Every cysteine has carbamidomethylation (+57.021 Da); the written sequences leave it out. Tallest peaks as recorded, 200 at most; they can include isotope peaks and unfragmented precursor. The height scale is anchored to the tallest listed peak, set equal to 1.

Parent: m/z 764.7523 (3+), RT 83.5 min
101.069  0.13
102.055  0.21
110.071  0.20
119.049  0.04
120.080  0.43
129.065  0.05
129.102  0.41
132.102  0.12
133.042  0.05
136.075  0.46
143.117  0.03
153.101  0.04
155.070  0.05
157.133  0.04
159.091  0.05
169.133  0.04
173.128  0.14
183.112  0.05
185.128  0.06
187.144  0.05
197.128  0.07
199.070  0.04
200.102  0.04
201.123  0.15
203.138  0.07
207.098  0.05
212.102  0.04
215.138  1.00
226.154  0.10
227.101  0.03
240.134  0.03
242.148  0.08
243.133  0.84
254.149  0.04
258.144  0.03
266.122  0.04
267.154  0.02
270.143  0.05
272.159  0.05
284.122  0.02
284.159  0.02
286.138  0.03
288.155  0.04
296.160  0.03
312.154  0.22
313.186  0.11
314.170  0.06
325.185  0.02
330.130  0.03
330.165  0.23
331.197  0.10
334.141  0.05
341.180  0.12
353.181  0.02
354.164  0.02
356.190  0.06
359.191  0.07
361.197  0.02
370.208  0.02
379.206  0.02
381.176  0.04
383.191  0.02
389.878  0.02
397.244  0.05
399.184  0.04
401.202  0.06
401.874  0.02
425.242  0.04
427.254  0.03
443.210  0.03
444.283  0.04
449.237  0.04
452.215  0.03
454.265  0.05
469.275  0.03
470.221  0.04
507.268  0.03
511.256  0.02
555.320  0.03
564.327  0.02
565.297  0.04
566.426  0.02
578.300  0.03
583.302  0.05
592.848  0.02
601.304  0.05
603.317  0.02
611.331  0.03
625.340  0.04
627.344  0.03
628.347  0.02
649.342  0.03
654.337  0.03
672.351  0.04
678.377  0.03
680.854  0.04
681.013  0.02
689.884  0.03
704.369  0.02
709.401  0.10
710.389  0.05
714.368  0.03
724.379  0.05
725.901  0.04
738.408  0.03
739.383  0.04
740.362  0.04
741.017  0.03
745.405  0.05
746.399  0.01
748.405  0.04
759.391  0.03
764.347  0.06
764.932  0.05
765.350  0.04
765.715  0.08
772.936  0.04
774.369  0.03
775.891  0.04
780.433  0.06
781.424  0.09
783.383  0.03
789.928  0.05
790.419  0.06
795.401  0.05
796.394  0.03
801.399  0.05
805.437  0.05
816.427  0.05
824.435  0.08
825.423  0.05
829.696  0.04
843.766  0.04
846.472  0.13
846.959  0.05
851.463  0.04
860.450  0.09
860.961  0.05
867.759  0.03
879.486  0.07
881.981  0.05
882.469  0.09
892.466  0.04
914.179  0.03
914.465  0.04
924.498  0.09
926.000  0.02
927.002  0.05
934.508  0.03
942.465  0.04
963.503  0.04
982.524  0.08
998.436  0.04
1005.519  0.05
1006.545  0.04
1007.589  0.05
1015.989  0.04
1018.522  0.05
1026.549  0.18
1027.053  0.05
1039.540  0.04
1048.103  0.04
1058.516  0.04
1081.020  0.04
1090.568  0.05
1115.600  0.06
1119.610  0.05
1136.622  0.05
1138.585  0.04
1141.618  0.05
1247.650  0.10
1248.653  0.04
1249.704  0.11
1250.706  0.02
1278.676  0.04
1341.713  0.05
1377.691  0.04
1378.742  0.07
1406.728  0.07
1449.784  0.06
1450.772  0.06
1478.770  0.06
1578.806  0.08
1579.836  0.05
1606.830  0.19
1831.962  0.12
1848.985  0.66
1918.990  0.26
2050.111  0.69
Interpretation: LESLSAIEAELEKVAHQLQAL
Conf.: 99%
Chemical formula: C101H170N26O34
Calculated monoisotopic mass: 2291.2373 Da
Mass error: -1.0 ppm
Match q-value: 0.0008
Observed mass: 2291.235 Da
Residues whose order the peaks leave open: L1-E2, L4-S5, H16-Q17
Annotation: 132.102 [y1 +L], 203.138 [y2 +A], 331.197 [y3 +Q], 444.283 [y4 +L], 709.401 [y6 +HQ], 780.433 [y7 +A], 879.486 [y8 +V], 1007.589 [y9 +K], 1136.622 [y10 +E], 1249.704 [y11 +L], 625.340 [y11^2], 1378.742 [y12 +E], 689.884 [y12^2], 1449.784 [y13 +A], 1578.806 [y14 +E], 789.928 [y14^2], 846.472 [y15^2 +I], 881.981 [y16^2 +A], 2050.111 [y19 +SLS], 243.133 [b2 +LE], 330.165 [b3 +S], 601.304 [b6 +LSA], 914.465 [b9 +IEA], 1848.985 [b17], 185.128 [y2-H2O], 313.186 [y3-H2O], 314.170 [y3-NH3], 427.254 [y4-NH3], 555.320 [y5-NH3], 1119.610 [y10-NH3], 680.854 [y12-H2O^2], 781.424 [y14-NH3^2], 312.154 [b3-H2O], 425.242 [b4-H2O], 583.302 [b6-H2O], 825.423 [b8-H2O], 1138.585 [b11-H2O], 748.405 [b14-NH3^2], 1831.962 [b17-NH3], 215.138 [a2], 173.128 [int SL-CO], 183.112 [int SL-H2O], 200.102 [int QA], 201.123 [int SL], 240.134 [int EK-H2O], 242.148 [int QL], 254.149 [int LSA-H2O], 258.144 [int EK], 266.122 [int HQ], 270.143 [int SLS-H2O], 272.159 [int LSA], 288.155 [int SLS], 330.130 [int EAE], 359.191 [int SLSA], 370.208 [int QLQ], 379.206 [int HQL], 401.202 [int SAIE], 443.210 [int IEAE], 507.268 [int HQLQ], 101.069 [imm(Q)], 102.055 [imm(E)], 110.071 [imm(H)], 790.419 [y14^2 13C], 846.959 [y15^2 13C], 882.469 [y16^2 13C], 1250.706 [y11 13C], 1450.772 [y13 13C]

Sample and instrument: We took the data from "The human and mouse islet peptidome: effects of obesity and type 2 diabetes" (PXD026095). The study's record names Homo sapiens and Mus musculus. The peptides went into the measurement without being digested by a protease. Recorded on Q Exactive.